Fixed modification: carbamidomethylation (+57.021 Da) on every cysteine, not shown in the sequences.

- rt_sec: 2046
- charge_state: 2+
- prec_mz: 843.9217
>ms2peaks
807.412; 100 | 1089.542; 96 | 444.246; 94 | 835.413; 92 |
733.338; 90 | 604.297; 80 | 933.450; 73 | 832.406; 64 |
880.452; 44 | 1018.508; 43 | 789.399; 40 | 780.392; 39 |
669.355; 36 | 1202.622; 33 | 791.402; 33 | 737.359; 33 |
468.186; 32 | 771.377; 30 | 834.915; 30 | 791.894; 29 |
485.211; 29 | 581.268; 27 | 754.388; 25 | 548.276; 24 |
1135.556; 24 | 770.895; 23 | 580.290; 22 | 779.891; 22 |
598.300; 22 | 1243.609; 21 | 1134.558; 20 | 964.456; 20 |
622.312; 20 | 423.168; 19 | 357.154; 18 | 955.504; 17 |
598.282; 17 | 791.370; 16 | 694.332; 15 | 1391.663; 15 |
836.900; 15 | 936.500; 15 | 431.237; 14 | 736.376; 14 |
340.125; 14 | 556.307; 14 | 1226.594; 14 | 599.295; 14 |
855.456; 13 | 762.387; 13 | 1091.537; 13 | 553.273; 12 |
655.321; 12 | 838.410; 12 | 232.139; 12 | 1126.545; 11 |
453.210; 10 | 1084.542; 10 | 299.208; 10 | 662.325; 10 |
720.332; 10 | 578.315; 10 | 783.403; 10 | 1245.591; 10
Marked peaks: 604.297 is y6 | 733.338 is y7 | 832.406 is y8 | 933.450 is y9 | 1089.542 is y11 | 1202.622 is y12 | 779.891 is y16^2 | 357.154 is b5 | 485.211 is b6 | 598.300 is b7 | 655.321 is b8 | 754.388 is b9 | 770.895 is y16-H2O^2 | 771.377 is y16-NH3^2 | 340.125 is b5-NH3 | 468.186 is b6-NH3 | 580.290 is b7-H2O | 581.268 is b7-NH3 | 736.376 is b9-H2O | 737.359 is b9-NH3 | 838.410 is b10-NH3 | 936.500 is b11-H2O | 834.915 is p-H2O^2 | 835.413 is p-NH3^2 | 780.392 is y16^2 M+1
Suggested sequence: GAGNGQLGVTVEGPSESK - confident
Modified residues: none
Elemental formula: C69H115N21O28
Precursor error: +4.0 ppm
Intensity explained: 52%
Observed mass: 1685.829 Da
Order not shown by the fragments: G1-A2, G3-G5, G13-K18

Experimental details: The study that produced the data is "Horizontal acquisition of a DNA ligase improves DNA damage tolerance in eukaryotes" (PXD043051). Biological source: Adineta vaga. The sample: material: whole animal soluble protein extract. The enzyme used for digestion was trypsin. Spectra from timsTOF Pro.